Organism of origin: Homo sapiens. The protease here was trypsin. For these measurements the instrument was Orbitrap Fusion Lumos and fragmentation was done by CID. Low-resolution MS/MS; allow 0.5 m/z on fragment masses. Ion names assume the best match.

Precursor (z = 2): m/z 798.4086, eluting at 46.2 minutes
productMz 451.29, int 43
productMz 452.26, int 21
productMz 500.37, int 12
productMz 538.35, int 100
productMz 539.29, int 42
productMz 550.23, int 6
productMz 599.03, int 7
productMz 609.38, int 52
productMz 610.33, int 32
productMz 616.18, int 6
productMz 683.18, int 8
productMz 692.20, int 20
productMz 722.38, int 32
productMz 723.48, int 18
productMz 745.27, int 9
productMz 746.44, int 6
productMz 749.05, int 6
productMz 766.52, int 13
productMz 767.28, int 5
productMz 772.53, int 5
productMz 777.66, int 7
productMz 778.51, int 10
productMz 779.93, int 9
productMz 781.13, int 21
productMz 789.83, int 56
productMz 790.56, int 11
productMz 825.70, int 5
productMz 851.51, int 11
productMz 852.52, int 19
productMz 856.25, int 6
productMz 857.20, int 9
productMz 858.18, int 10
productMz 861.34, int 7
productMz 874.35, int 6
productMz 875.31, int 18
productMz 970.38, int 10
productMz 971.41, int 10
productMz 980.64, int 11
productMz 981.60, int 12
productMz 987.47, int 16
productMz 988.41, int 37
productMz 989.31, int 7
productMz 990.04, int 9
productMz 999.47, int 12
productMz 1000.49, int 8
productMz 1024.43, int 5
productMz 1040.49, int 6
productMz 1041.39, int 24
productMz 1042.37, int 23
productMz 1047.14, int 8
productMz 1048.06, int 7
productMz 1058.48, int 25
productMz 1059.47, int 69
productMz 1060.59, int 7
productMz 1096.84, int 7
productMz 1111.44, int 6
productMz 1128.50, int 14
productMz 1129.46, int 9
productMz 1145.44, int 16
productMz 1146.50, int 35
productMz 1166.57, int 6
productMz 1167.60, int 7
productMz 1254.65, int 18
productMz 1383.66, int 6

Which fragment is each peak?
451.29	y1
538.35	y2
609.38	y3
722.38	y4
851.51	y5
980.64	y6
1166.57	y8
616.18	b6
745.27	b7
874.35	b8
987.47	b9
1058.48	b10
1145.44	b11
856.25	b8-18
970.38	b9-17
1040.49	b10-18
1041.39	b10-17
1128.50	b11-17
539.29	y2+i
723.48	y4+i
1129.46	b11-17+i

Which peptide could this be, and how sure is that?
NVESGEEELASK[TMTpro]
Certainty: 99%

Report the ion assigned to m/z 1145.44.
Ion: b11. m/z: 1145.44. Corresponds to the first 11 residues (NVESGEEELAS), charge 1+.